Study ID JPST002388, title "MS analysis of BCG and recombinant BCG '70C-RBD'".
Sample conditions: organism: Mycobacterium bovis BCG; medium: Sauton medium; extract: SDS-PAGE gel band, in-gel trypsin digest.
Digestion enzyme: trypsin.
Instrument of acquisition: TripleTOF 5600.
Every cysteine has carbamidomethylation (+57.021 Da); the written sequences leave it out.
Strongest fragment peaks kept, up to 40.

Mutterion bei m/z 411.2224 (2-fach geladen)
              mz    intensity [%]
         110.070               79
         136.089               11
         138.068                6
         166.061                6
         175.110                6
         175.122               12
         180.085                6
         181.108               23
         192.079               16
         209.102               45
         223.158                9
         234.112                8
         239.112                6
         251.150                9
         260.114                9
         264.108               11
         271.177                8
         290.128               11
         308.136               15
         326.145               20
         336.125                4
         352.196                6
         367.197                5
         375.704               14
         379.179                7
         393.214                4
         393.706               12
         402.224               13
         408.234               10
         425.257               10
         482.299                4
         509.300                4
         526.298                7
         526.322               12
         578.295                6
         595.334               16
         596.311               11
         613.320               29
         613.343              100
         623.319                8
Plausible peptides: {"AHSTHLR": "very high, 99%"}
PTMs: none; Theoretical neutral mass: 820.4304 Da; Cleavages seen: 5 of 6; Measured neutral mass: 820.430 Da; Stretches of unproven order: H5-L6
Peak assignments: immonium H = 110.070, y1 = 175.122, a2 = 181.108, b2 = 209.102, internal-HL-CO = 223.158, internal-TH = 239.112, internal-HL = 251.150, y2-NH3 = 271.177, internal-HST-H2O = 308.136, internal-HST = 326.145, internal-THL = 352.196, y6-NH3²⁺ = 367.197, y6²⁺ = 375.704, b4-H2O = 379.179, prec-H2O²⁺ = 402.224, y3-NH3 = 408.234, y3 = 425.257, y4-NH3 = 509.300, y4 = 526.298, y5-H2O = 595.334, y5-NH3 = 596.311, y5 = 613.343